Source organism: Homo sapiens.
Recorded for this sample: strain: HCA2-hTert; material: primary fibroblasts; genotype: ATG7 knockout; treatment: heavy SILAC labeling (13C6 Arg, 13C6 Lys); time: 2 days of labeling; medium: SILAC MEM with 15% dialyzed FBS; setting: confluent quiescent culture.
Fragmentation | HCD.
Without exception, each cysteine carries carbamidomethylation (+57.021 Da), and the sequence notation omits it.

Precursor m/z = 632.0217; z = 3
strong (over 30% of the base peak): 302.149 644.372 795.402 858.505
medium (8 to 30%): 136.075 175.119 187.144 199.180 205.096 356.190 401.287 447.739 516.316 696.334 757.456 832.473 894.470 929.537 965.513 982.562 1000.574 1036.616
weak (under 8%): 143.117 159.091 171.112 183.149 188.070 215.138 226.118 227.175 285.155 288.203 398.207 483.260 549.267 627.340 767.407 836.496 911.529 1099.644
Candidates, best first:
* KQEYFVVAATLQDIIR: high, 99%
Mods: none | Elemental formula: C87H140N22O25 | Error: +3.8 ppm | Bonds covered: 12 of 15 | Measured neutral mass: 1893.043 Da | Order not shown by the fragments: K1-Y4
Fragment matches: 136.075 -> imm Y | 143.117 -> internal-VA-CO | 171.112 -> internal-VA | 175.119 -> y1 | 187.144 -> internal-TL-CO | 199.180 -> internal-II-CO | 215.138 -> internal-TL | 227.175 -> internal-II | 288.203 -> y2 | 398.207 -> b6++ | 401.287 -> y3 | 447.739 -> b7++ | 483.260 -> b8++ | 516.316 -> y4 | 549.267 -> b4 | 627.340 -> y5-NH3 | 644.372 -> y5 | 696.334 -> b5 | 757.456 -> y6 | 767.407 -> a6 | 795.402 -> b6 | 858.505 -> y7 | 894.470 -> b7 | 911.529 -> y8-H2O | 929.537 -> y8 | 965.513 -> b8 | 982.562 -> y9-H2O | 1000.574 -> y9 | 1099.644 -> y10